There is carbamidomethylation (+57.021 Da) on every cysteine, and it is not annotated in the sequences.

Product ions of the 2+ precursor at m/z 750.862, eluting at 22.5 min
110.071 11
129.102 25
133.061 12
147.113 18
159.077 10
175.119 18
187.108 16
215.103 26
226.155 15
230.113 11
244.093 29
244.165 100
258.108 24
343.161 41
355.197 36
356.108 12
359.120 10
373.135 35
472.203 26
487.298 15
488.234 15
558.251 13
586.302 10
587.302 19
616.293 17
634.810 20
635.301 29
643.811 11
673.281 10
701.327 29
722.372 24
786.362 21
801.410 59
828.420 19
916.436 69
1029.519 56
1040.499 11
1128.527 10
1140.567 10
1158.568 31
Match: VDQELN(+0.98)GKQDEPK
Reliability: 99%
Modified residues: deamidation on N6 | Formula: C62H101N17O26 | Calculated monoisotopic mass: 1499.7104 Da | Backbone bonds with an ion: 10 of 12 | Protein match: BCL2/adenovirus E1B 19 kDa protein-interacting protein 2 (BNIP2, Q12982) | Protein positions: 299-311 | Organism: Homo sapiens | Measured neutral mass: 1499.709 Da
Interpreted peaks:
y1-18 129.102
y1 147.113
a2 187.108
b2 215.103
y2-18 226.155
int. QE-28 230.113
int. DQ 244.093
y2 244.165
int. QE 258.108
b3 343.161
y3-18 355.197
int. DQE 373.135
b4 472.203
y4 488.234
y5 616.293
y11-18^2 634.810
y11-17^2 635.301
y11^2 643.811
y12^2 701.327
y7 801.410
y8 916.436
y9 1029.519
y10 1158.568

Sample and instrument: Species sampled: Homo sapiens. The sample: clinical group: histologically normal; time: adult; material: platelets; extract: SDS-PAGE gel protein fractionation; method: gel fractionation, LTQ Orbitrap Elite; fraction: 11. Precursor fragmentation: HCD.